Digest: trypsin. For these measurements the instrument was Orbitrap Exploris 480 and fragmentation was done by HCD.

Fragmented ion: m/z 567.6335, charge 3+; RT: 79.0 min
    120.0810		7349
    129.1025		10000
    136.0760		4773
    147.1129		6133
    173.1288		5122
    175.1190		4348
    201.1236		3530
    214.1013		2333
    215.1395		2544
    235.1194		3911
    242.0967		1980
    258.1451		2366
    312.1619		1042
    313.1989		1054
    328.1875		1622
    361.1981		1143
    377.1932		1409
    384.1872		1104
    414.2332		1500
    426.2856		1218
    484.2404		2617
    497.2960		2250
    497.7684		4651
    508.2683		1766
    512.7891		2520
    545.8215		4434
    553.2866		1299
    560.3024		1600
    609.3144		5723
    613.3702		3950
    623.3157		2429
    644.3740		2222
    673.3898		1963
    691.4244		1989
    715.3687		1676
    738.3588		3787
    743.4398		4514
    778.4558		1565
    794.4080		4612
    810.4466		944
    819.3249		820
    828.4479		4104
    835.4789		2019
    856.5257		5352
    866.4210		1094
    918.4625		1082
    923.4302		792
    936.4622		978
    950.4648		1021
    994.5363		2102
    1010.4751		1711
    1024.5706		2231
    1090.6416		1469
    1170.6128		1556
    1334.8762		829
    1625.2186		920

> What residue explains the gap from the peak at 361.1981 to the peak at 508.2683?
For a gap of 147.0702, the match is phenylalanine (F), with residue mass 147.0684.

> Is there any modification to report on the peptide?
None.

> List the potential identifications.
LGVRPPASGQETFWR (very high, 99%)

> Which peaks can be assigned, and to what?
immonium F at 120.0810 | y4 at 609.3144 | y14^2 at 794.4080 | y1 at 175.1190 | y5 at 738.3588 | b9 at 835.4789 | b7 at 691.4244 | y3 at 508.2683 | y8 at 1010.4751 | b8 at 778.4558 | b4 at 426.2856 | y2 at 361.1981 | y6 at 866.4210 | int(GVR) at 313.1989 | y7 at 923.4302

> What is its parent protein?
Protein timeless homolog (TIMELESS, Q9UNS1), residues 1067 to 1081.

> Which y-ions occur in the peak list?
y1, y2, y3, y4, y5, y6, y7, y8 and y14.

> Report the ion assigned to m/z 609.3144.
m/z 609.3144 is due to y4, that is, the last 4 residues (TFWR), charge 1+.